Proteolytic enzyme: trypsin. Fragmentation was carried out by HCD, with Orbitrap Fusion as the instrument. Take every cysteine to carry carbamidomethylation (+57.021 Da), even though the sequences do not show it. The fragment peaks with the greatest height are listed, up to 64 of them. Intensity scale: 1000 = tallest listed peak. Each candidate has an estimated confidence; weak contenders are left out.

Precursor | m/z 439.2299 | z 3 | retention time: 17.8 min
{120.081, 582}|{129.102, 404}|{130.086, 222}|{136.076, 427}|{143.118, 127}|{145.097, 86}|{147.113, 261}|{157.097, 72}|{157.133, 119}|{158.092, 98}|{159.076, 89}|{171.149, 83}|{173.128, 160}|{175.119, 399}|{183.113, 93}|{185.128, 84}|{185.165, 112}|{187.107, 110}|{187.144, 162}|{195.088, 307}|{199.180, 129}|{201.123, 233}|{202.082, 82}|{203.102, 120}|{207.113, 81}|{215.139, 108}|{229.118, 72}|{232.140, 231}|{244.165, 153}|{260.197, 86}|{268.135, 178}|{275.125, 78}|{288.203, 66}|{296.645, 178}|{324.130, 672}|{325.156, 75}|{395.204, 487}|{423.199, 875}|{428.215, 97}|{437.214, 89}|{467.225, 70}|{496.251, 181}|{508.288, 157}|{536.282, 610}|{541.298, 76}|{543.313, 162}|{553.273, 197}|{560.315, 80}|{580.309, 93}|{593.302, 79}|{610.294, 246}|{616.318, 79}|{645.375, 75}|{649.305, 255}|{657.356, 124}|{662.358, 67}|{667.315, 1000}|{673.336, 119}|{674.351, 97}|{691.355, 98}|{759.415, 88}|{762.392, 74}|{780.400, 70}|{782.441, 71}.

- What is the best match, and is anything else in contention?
  GHEVIIGGGTYGR
How sure: 0.99

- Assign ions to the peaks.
  175.119  y1 +R
232.140  y2 +G
395.204  y3 +Y
496.251  y4 +T
553.273  y5 +G
610.294  y6 +G
667.315  y7 +G
780.400  y8 +I
195.088  b2 +GH
324.130  b3 +E
423.199  b4 +V
536.282  b5 +I
158.092  y1-NH3
268.135  y5-H2O²⁺
296.645  y6-H2O²⁺
649.305  y7-H2O
325.156  y7-H2O²⁺
762.392  y8-H2O
508.288  a5
159.076  int(GT)
201.123  int(EV-CO)
229.118  int(EV)
136.076  immonium Y

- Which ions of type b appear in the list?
  b2, b3, b4 and b5.

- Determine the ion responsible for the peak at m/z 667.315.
  m/z 667.315 represents y7, namely the last 7 residues (GGGTYGR), charge 1+.

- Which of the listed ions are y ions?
  y1, y2, y3, y4, y5, y6, y7 and y8.